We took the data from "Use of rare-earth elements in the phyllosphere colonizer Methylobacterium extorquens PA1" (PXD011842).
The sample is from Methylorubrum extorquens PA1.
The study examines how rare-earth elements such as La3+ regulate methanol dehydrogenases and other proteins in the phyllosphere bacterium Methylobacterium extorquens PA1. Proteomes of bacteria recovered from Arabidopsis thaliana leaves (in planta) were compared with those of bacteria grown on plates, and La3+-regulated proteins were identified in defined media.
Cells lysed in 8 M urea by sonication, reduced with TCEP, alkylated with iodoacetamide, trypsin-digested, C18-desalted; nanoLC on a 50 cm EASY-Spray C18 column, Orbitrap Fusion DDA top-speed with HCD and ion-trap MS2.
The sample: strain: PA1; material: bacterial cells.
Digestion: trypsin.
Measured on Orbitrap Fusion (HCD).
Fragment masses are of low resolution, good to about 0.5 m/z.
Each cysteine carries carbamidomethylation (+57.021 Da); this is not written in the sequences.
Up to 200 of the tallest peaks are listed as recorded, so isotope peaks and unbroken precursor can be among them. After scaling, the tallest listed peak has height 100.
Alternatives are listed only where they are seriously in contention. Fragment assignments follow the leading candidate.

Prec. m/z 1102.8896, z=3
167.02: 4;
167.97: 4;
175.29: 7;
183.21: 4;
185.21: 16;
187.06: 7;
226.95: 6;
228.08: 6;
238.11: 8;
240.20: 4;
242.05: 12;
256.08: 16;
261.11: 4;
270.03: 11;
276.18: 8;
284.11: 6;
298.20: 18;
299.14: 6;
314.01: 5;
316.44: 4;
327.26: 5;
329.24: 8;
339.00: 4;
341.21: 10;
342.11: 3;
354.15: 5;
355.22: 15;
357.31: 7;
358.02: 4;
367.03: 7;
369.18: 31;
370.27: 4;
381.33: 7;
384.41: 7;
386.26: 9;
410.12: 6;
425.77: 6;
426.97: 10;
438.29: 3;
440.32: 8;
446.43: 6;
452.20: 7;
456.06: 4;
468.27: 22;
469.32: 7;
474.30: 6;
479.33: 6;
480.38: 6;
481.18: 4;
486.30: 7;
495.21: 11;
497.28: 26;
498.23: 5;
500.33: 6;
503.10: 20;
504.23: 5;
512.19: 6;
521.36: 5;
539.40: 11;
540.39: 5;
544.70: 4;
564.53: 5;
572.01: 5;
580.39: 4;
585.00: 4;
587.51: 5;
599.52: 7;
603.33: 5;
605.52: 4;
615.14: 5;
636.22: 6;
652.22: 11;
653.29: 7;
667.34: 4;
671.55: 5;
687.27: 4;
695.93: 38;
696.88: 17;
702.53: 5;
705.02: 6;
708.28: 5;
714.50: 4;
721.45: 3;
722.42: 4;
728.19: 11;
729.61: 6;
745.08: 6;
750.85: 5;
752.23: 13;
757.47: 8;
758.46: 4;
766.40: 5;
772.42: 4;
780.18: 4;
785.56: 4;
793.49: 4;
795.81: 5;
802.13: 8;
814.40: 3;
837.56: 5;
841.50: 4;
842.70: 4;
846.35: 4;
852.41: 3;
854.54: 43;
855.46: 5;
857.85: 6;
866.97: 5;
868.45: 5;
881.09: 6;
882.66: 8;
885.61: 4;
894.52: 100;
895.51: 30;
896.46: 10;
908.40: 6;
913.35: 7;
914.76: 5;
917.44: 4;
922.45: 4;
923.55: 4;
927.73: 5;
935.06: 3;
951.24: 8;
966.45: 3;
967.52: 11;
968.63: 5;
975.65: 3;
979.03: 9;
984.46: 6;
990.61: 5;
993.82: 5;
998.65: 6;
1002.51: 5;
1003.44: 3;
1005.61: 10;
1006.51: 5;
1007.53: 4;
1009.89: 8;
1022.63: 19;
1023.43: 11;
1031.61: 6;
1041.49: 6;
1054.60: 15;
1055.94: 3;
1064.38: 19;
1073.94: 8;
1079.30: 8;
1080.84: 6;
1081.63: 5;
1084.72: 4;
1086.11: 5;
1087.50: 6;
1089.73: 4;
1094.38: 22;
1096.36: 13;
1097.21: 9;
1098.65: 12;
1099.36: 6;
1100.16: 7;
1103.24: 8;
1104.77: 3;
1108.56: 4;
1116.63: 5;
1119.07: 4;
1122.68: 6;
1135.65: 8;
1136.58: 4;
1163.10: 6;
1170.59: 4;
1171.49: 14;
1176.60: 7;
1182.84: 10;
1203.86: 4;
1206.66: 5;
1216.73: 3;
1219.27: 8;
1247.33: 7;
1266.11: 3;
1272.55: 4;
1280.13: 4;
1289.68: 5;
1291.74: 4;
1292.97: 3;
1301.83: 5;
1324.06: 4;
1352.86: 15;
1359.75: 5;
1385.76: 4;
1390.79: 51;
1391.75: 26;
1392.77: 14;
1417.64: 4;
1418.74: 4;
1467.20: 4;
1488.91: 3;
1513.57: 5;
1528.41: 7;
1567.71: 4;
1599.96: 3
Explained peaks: 276.18 [y2+ +TR], 894.52 [y8+], 1022.63 [y9+ +Q], 1135.65 [y10+ +L], 1206.66 [y11+ +A], 1390.79 [y13+ +PS], 695.93 [y13++], 185.21 [b2+ +AL], 298.20 [b3+ +I], 369.18 [b4+ +A], 468.27 [b5+ +V], 599.52 [b6+ +M], 728.19 [b7+ +E], 1005.61 [b9+ +NY], 341.21 [a4+], 440.32 [a5+], 370.27 [b4+ 13C], 469.32 [b5+ 13C], 895.51 [y8+ 13C], 1006.51 [b9+ 13C], 1023.43 [y9+ 13C], 1136.58 [y10+ 13C], 1391.75 [y13+ 13C]
Proposed sequence: ALIAVMENYQNPDGSVTIPSALQPYMGGLTR (prob. 0.99)
Modifications: none
Elemental formula: C145H232N38O46S2
Calculated monoisotopic mass: 3305.6424 Da
From protein: Serine--tRNA ligase (serS, A9VY49)
Stretches of unproven order: A1-L2, N8-Y9, Q10-I18, P19-S20, P24-L29, T30-R31